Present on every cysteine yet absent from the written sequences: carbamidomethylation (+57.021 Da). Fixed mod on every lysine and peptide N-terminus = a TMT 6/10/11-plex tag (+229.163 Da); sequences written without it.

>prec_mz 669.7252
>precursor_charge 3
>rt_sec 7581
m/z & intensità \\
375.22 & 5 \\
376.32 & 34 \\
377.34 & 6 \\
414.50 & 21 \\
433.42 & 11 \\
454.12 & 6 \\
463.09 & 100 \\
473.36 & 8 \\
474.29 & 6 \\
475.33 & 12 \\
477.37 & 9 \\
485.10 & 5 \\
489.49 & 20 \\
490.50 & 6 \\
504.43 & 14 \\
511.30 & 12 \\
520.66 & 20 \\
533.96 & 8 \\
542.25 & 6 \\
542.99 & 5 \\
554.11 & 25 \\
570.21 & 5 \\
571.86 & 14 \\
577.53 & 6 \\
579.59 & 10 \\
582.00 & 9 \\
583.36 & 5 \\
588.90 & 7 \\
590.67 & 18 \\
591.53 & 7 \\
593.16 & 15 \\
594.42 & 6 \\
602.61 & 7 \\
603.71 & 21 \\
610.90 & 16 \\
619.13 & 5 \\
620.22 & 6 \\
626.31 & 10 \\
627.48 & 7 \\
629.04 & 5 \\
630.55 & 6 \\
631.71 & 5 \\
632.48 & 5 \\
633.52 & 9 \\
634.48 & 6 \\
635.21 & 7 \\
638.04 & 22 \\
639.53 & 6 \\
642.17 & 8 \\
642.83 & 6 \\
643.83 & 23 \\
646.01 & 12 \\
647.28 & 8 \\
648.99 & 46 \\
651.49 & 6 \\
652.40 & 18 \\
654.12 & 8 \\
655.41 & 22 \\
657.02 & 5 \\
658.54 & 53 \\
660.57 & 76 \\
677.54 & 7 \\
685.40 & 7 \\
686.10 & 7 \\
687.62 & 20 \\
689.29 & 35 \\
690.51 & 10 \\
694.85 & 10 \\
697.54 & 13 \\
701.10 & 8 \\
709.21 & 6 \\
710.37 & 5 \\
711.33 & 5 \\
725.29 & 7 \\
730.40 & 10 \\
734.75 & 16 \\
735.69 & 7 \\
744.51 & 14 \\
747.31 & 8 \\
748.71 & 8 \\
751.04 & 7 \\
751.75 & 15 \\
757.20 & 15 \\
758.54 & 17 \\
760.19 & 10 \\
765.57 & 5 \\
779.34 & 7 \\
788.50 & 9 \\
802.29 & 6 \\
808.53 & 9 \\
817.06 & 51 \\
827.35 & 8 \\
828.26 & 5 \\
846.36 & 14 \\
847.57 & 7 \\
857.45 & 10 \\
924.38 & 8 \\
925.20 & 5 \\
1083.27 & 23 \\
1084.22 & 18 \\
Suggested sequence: LLNVNANDPPPISGK (confidence 99%)
Chemical formula: C84[13C]8H153N21[15N]2O26
Precursor error: -1.4 ppm
Share of listed intensity explained: 20%
Bond coverage: 7 of 14
Taxon: Homo sapiens
Matched peaks: 376.32 -> y1, 433.42 -> y2, 633.52 -> y4, 730.40 -> y5, 414.50 -> y6²⁺, 463.09 -> y7²⁺, 744.51 -> b12²⁺, 651.49 -> b4-H2O, 652.40 -> b4-NH3, 582.00 -> b9-H2O²⁺, 520.66 -> y8²⁺ or y3, 377.34 -> y1+i

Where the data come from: The sample was obtained from Homo sapiens. Peptides were produced with trypsin as the protease. Fragment spectra were generated by CID and measured on Orbitrap Fusion. The fragment scans are low resolution (about ±0.5 m/z).